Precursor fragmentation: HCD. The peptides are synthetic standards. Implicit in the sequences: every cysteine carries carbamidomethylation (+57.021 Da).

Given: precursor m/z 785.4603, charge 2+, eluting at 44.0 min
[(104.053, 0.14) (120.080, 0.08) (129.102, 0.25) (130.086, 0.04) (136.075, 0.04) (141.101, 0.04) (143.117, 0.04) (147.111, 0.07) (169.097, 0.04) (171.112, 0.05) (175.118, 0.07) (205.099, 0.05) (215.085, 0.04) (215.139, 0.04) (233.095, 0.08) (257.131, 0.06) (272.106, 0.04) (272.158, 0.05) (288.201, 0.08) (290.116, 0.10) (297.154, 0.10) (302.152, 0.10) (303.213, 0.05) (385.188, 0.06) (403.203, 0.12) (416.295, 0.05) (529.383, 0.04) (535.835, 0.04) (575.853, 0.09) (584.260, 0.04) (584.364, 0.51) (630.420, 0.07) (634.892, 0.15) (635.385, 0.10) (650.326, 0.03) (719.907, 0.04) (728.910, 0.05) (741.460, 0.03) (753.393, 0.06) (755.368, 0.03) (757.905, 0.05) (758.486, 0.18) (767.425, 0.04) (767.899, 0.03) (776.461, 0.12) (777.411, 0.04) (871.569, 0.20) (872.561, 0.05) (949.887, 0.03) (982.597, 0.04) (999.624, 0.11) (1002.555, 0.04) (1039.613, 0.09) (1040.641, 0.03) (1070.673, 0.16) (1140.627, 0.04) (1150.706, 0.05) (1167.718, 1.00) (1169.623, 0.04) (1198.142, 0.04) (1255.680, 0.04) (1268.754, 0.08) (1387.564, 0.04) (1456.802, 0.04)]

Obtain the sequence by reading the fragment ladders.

Neutral mass 1568.906 Da (precursor m/z 785.4603, 2+).

The y series is read from the C-terminus and starts from water plus a proton (19.018):
y1 147.111: +128.093 = K
y2 303.213: +156.102 = R
y3 416.295: +113.082 = L/I
y4 529.383: +113.088 = L/I
y5 630.420: +101.037 = T
y6 758.486: +128.066 = Q
y7 871.569: +113.083 = L/I
y8 999.624: +128.055 = Q
y9 1070.673: +71.049 = A
y10 1167.718: +97.045 = P
y11 1268.754: +101.036 = T
y13 1456.802: +188.048 = perhaps G + M (order unknown)
The whole peptide (MH+) lies 113.11 above the last y ion, matching L/I

Take a proton (1.007) as the start and read the b series from the N-terminus:
b2 171.112: +170.105 = perhaps A + V, or G + L/I (order unknown)
b3 302.152: +131.040 = M
b4 403.203: +101.051 = T

Between the cleavages of b 171.112 and y 1456.802, by the precursor mass: 56.99 = G

For the matched peptide, LGMTPAQIQTLLRK, the calculated mass is 1568.907 Da. The mass differences alone cannot distinguish L from I.

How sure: 0.99
Annotation: Imm-M = 104.053, y1-H2O+ = 129.102, y1-NH3+ = 130.086, int PA-CO = 141.101, a2+ = 143.117, y1+ = 147.111, int PA = 169.097, b2+ = 171.112, int MT-CO = 205.099, int MT-H2O = 215.085, int TL = 215.139, int MT = 233.095, int GMT-H2O = 272.106, int GMT = 290.116, int PAQ = 297.154, b3+ = 302.152, y2+ = 303.213, b4-H2O+ = 385.188, b4+ = 403.203, y3+ = 416.295, y4+ = 529.383, y9++ = 535.835, y10-NH3++ = 575.853, y10++ = 584.364, y5+ = 630.420, y11++ = 634.892, y13-H2O++ = 719.907, y13++ = 728.910, y6-NH3+ = 741.460, y6+ = 758.486, parent-H2O++ = 776.461, y7+ = 871.569, y8-NH3+ = 982.597, y8+ = 999.624, y9+ = 1070.673, y10-NH3+ = 1150.706, y10+ = 1167.718, y11+ = 1268.754, y13+ = 1456.802